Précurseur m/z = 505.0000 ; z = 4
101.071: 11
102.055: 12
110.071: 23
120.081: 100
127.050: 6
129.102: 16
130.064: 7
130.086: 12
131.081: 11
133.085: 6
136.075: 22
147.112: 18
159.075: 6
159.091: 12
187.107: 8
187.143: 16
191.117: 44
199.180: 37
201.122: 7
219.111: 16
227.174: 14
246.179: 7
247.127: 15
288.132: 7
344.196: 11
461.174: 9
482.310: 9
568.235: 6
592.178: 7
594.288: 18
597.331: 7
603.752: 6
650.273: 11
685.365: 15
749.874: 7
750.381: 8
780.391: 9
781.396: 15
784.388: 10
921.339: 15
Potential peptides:
  AFQGDESVRIDAMDVHVK: 0.90
PTMs: none
Molecular formula: C86H137N25O29S
Calculated mass: 2015.9735 Da
Precursor error: -1.3 ppm
Intensity explained: 55%
Cleavages seen: 7 of 17
Taxon: Homo sapiens
Residues whose order the peaks leave open: A1-F2, Q3-D5, S7-M13, V15-H16
Fragment assignments: 120.081 immonium F | 191.117 a2 | 110.071 immonium H | 147.112 y1 | 129.102 y1-H2O | 219.111 b2 | 781.396 y7-H2O | 685.365 y12^2 | 102.055 immonium E | 130.086 y1-NH3 | 101.071 immonium Q | 482.310 y4 | 750.381 y13^2 M+1 | 187.107 internal SV | 246.179 y2 | 749.874 y13^2 | 597.331 y5

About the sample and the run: Sample organism: Homo sapiens. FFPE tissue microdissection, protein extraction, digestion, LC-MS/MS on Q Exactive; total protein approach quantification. Sample conditions: material: colorectal tissue, microdissected cells (FFPE); clinical group: normal mucosa. Fragmentation was done with HCD.